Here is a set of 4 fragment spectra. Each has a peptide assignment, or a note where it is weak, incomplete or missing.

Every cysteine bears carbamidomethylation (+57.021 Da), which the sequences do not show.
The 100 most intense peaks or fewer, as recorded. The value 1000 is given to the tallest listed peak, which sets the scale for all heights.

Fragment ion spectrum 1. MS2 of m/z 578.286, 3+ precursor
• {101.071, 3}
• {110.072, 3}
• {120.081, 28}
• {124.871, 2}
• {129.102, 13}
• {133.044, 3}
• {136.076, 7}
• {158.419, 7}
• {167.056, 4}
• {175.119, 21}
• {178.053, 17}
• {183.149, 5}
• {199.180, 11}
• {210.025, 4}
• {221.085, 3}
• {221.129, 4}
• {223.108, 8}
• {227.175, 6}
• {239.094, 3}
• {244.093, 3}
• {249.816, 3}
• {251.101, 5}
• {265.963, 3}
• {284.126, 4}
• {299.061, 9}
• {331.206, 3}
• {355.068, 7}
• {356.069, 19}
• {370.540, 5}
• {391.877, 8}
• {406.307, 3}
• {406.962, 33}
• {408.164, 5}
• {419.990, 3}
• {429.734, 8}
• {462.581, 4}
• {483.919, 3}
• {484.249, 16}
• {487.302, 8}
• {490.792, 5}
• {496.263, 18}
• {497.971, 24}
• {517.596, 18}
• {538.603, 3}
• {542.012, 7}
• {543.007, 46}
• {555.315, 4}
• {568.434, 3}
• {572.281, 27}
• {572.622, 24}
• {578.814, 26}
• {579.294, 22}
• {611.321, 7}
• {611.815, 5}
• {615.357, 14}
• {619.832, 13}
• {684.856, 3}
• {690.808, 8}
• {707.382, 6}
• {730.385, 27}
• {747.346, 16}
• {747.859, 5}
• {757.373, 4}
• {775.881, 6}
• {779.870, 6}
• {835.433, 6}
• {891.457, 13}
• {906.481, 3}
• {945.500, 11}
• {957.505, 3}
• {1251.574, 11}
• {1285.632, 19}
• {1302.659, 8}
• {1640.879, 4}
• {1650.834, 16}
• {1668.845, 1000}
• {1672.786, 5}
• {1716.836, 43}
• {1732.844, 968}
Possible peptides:
#1 [Gln->pyro-Glu]-QATFEEM[Oxidation]IARRPER (low, 60%)
#2 none of these (low, 40%)
Observed mass: 1731.836 Da
What each peak is: 101.071 [immonium Q], 120.081 [immonium F], 175.119 [y1], 284.126 [b3], 517.596 [y12^3], 572.281 [prec-H2O^3], 775.881 [y12^2], 779.870 [b13^2], 1285.632 [y10-NH3], 1302.659 [y10], 1732.844 [prec]

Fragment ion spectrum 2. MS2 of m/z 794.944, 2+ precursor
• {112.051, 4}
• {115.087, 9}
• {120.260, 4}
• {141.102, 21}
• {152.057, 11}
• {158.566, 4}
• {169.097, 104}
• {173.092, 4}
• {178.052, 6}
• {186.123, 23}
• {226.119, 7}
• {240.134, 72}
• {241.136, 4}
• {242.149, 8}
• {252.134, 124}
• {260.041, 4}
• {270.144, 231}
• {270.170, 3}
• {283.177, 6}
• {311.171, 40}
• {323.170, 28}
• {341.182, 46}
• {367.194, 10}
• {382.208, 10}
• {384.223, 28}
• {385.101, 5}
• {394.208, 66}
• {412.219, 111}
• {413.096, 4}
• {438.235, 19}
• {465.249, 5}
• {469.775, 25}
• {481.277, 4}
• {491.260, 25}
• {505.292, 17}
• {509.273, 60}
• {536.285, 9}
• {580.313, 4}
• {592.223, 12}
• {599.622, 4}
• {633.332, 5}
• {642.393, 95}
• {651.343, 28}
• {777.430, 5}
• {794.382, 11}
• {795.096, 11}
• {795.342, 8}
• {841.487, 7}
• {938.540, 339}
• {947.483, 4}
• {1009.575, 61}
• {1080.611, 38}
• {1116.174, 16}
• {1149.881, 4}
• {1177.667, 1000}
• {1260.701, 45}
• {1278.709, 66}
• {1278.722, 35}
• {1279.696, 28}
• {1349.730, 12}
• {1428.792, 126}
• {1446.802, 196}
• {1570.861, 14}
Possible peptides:
#1 AAPATPAAPAQPGLLSR (very high, 99%)
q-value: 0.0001 | Observed mass: 1587.873 Da
What each peak is: 115.087 [a2], 141.102 [internal-AP-CO], 169.097 [internal-AP], 173.092 [internal-AT], 226.119 [internal-QP], 240.134 [b3], 241.136 [b3 isotope], 252.134 [internal-PAT-H2O], 270.144 [internal-PAT], 283.177 [a4], 311.171 [b4], 341.182 [internal-APAT], 384.223 [a5], 394.208 [b5-H2O], 412.219 [b5], 438.235 [internal-PATPA], 469.775 [y9^2], 481.277 [a6], 491.260 [b6-H2O], 505.292 [y10^2], 509.273 [b6], 536.285 [internal-PAAPAQ], 580.313 [b7], 633.332 [b8-H2O], 642.393 [y6], 651.343 [b8], 841.487 [y8], 938.540 [y9], 947.483 [b11], 1009.575 [y10], 1080.611 [y11], 1177.667 [y12], 1260.701 [y13-H2O], 1278.722 [y13], 1428.792 [y15-H2O], 1446.802 [y15]

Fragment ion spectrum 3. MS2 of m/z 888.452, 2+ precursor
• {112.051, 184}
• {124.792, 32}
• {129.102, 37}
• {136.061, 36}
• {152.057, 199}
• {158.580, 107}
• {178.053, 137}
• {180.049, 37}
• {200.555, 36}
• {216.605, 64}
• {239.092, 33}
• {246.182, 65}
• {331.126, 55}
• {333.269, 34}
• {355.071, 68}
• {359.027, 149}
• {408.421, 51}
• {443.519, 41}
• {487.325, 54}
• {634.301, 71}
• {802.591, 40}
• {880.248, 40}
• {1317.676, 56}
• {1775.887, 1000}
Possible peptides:
#1 GSDAKNLMSDGNVQIVK (high, 90%)
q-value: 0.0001 | Observed mass: 1774.889 Da
What each peak is: 129.102 [y1-H2O], 246.182 [y2], 331.126 [b4], 487.325 [y4], 1317.676 [y12], 1775.887 [prec]

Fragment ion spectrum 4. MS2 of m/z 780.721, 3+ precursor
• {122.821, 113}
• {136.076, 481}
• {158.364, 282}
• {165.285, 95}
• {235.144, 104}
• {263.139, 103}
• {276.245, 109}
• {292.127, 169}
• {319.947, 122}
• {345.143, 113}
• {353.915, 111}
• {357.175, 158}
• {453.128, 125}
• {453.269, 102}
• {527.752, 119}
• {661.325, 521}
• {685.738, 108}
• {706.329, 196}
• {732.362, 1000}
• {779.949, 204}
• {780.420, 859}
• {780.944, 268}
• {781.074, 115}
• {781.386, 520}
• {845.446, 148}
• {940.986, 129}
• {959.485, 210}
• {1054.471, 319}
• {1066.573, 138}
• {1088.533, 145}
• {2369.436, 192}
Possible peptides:
#1 YVESQVYQGVVENLASEQAAR (high, 90%)
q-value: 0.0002 | Observed mass: 2339.141 Da
What each peak is: 136.076 [immonium Y], 235.144 [a2], 263.139 [b2], 292.127 [internal-YQ], 357.175 [internal-ENL], 661.325 [y6], 706.329 [b6], 732.362 [y7], 845.446 [y8], 959.485 [y9], 1054.471 [b9], 1088.533 [y10]

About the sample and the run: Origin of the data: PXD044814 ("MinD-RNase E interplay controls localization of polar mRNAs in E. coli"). The sample was taken from Escherichia coli. Minicells purified and lysed; anti-GFP pull-down of MS2-GFP-bound mRNA-protein complexes; on-bead trypsin digestion, C18 stage tips; nano-UPLC (Easy-nLC1000) 240-min gradient on Q Exactive Plus, HCD; MaxQuant/Perseus analysis. Proteins were proteolysed with trypsin. Spectra from Q Exactive Plus. Processing: isotope clusters collapsed and converted to charge 1; other peaks left as measured.